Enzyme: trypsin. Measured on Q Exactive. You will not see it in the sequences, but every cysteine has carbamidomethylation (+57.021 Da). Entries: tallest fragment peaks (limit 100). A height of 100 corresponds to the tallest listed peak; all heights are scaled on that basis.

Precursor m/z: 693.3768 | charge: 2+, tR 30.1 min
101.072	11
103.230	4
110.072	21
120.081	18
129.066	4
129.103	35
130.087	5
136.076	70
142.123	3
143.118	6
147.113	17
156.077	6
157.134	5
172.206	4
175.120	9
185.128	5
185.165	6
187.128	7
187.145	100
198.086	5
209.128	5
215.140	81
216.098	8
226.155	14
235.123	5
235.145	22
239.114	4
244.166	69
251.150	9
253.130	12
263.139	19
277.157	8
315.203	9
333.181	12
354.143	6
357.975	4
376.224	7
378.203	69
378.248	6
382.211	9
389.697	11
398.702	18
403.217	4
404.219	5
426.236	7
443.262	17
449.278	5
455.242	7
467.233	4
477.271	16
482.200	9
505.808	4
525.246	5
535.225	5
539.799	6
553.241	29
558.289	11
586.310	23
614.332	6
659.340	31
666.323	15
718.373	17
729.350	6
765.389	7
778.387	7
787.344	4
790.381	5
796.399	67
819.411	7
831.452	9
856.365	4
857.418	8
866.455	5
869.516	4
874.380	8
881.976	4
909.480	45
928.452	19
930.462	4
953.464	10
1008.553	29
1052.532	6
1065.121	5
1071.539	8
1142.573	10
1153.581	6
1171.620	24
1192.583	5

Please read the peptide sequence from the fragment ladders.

Neutral mass 1384.739 Da (precursor m/z 693.3768, 2+).

The y-ion series, read from the C-terminus, with a start of 19.018 (water plus a proton):
y1 147.113: +128.095 = K
y2 244.166: +97.053 = P
y3 315.203: +71.037 = A
y4 443.262: +128.059 = Q
y5 558.289: +115.027 = D
y6 659.340: +101.051 = T
y7 796.399: +137.059 = H
y8 909.480: +113.081 = L/I
y9 1008.553: +99.073 = V
y10 1171.620: +163.067 = Y
MH+ minus the last y ion: 214.13 = a gap that could be L/I + T

b series | from N-terminus | start H+ (1.007):
b2 215.140: +214.133 = a gap that could be L/I + T
b3 378.203: +163.063 = Y
b4 477.271: +99.068 = V

Combined: <214.133>YVLHTDQAPK. These steps give only the mass of each gap. Mass does not tell L from I, so L stands for either.

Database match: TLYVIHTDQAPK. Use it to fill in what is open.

214.133 = TL (calculated 214.132)
Its calculated mass is 1384.735 Da, and the precursor gives 1384.739.

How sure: very high, 99%
Peak labels: 147.113: y1 +K; 244.166: y2 +P; 315.203: y3 +A; 443.262: y4 +Q; 558.289: y5 +D; 659.340: y6 +T; 796.399: y7 +H; 398.702: y7++; 909.480: y8 +I; 455.242: y8++; 1008.553: y9 +V; 1171.620: y10 +Y; 586.310: y10++; 215.140: b2 +TL; 378.203: b3 +Y; 477.271: b4 +V; 129.103: y1-H2O; 130.087: y1-NH3; 226.155: y2-H2O; 426.236: y4-NH3; 778.387: y7-H2O; 389.697: y7-H2O++; 187.145: a2; 449.278: a4; 235.145: int. YV-CO; 239.114: int. HT; 251.150: int. IH; 263.139: int. YV; 277.157: int. LY; 354.143: int. HTD; 376.224: int. LYV; 482.200: int. HTDQ; 101.072: imm(Q); 110.072: imm(H); 136.076: imm(Y)